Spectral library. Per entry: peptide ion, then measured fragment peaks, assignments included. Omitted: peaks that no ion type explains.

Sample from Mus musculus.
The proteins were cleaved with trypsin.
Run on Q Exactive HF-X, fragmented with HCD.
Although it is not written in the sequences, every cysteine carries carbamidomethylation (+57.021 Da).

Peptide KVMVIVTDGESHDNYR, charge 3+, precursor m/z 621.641
101.108 22 a1
110.072 95 imm(H)
136.076 61 imm(Y)
175.119 34 y1
185.165 44 internal VI-CO
203.122 47 internal VM-CO
210.159 19 b2-H2O
211.144 24 b2-NH3
213.160 43 internal VI
228.171 35 b2
231.117 95 internal VM
275.125 32 y4-H2O++
330.185 31 internal VMV
344.200 62 internal MVI
352.658 21 y5++
359.208 27 b3
396.175 41 y6++
443.268 31 internal VMVI
452.227 29 y3
458.279 25 b4
489.207 63 y8++
546.719 23 y9++
567.251 41 y4
571.361 20 b5
597.243 81 y10++
615.969 40 parent-NH3+++
646.780 92 y11++
670.429 17 b6
694.313 17 y12-H2O++
703.318 100 y12++
752.851 45 y13++
791.343 42 y6
818.378 86 y14++
867.911 29 y15++
977.409 62 y8
1092.433 43 y9
1193.486 87 y10
1292.556 51 y11
1405.615 17 y12
Chance of being right: 99%

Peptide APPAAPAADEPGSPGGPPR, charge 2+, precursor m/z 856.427
141.102 39 a2
169.097 41 b2
175.119 2 y1
195.113 5 internal PP
240.134 9 internal PAA
266.150 18 b3
309.193 6 a4
311.170 5 internal AAPA
337.187 41 b4
339.165 2 internal PGSP
352.200 3 y3-NH3
355.161 3 internal PAAD
369.225 7 y3
380.230 25 a5
408.224 95 b5
484.205 2 internal PAADE
505.277 2 b6
576.314 5 b7
580.321 11 y6
647.352 4 b8
652.818 18 y14++
688.331 6 y15++
724.370 2 y8
762.377 2 b9
772.378 8 y17++
772.878 10 y17++ M+1
820.904 41 y18++
847.913 3 parent-NH3++
891.417 3 b10
950.468 15 y10
1065.501 9 y11
1136.525 6 y12
1304.625 100 y14
1375.667 8 y15
1446.688 3 y16
1447.701 3 y16 M+1
1543.752 23 y17
Chance of being right: 99%